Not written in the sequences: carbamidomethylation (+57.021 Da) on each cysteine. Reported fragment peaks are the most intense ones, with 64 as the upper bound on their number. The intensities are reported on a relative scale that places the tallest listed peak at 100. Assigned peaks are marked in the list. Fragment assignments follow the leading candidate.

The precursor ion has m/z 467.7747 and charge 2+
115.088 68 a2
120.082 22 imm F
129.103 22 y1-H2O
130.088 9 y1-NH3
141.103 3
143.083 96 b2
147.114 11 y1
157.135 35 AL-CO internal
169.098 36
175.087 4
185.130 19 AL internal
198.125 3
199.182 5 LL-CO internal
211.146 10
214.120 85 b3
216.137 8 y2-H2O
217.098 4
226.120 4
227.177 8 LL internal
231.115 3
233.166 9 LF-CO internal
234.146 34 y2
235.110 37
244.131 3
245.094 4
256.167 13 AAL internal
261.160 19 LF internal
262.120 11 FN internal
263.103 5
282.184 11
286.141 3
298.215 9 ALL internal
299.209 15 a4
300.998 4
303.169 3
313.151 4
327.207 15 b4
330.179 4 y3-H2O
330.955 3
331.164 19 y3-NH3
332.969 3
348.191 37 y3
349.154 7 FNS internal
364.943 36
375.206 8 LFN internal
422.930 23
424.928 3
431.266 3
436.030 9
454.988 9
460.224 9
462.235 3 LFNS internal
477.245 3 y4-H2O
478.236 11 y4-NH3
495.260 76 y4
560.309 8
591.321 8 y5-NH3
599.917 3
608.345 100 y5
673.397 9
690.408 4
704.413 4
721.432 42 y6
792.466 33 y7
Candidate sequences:
1) AAALLFNSK	0.99
PTMs: none
Chemical formula: C43H71N11O12
Monoisotopic mass: 933.5284 Da
Mass error: +6.9 ppm
Bond coverage: 7 of 8
From protein: Lanosterol 14-alpha demethylase (CYP51A1, Q16850)
Species: Homo sapiens

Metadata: This one is from Homo sapiens. Frag. method: HCD.